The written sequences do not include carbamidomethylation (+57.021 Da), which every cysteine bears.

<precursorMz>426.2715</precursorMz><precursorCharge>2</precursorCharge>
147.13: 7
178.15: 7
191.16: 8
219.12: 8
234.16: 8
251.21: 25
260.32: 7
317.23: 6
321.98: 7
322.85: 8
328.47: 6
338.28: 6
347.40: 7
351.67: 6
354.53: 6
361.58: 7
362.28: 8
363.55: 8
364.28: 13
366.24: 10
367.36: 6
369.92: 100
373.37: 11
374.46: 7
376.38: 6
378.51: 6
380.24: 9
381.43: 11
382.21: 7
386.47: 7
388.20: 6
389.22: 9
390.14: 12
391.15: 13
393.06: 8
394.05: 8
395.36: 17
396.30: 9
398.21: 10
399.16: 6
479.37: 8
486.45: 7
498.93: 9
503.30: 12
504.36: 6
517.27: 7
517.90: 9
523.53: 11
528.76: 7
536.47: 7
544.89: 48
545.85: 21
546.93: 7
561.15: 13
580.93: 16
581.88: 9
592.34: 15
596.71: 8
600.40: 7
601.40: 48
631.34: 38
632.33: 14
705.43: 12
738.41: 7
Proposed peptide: LHDILIK
Estimated probability: 0.99
Calculated monoisotopic mass: 850.5276 Da | Mass error: +0.9 ppm | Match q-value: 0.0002 | Precursor neutral mass: 850.528 Da | Residues the ladder does not order: none
Ion assignments: 147.13 y1, 251.21 b2, 260.32 y2, 338.28 a3, 366.24 b3, 369.92 y6++, 373.37 y3, 479.37 b4, 486.45 y4, 592.34 b5, 601.40 y5, 705.43 b6, 738.41 y6

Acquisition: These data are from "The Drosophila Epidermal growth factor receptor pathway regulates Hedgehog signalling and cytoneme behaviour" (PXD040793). Species of origin: Drosophila melanogaster. Recorded for this sample: material: whole larvae; genotype: act-Gal4, Gal80ts > UAS-Ihog-RFP; treatment: RFP-Trap pull-down of Ihog-RFP; time: 18 h transgene expression; extract: RFP-Trap immunoprecipitate. The protease here was trypsin. Note that the data were acquired on LTQ Orbitrap Velos with CID fragmentation. Fragment m/z values are accurate only to about 0.5.